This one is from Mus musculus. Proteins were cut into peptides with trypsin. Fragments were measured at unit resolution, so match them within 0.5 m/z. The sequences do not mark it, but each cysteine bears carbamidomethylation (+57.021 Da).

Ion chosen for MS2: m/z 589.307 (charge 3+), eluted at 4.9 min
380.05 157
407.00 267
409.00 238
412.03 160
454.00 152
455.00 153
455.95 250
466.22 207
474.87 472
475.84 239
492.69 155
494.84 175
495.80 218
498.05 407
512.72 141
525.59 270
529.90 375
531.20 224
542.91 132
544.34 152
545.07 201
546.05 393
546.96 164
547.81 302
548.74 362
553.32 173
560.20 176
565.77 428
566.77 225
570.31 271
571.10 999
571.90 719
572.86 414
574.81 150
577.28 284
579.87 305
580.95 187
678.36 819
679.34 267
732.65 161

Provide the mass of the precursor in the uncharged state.
Multiplying (m/z − 1.00728) by 3 gives a neutral mass of 1764.899 Da.

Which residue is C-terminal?
R, that is, arginine.

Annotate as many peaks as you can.
| m/z | ion |
|---|---|
| 466.22 | y3 +YQR |
| 678.36 | y5 +PD |
| 498.05 | y8^2 +STK |
| 560.20 | b5 |
| 545.07 | b10^2 |
| 732.65 | y12^2 or b13^2 |
| 679.34 | y5 isotope |

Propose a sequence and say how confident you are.
SSQKEVLSTKPDYQR
Confidence in the match: 99%

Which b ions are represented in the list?
b5 and b10.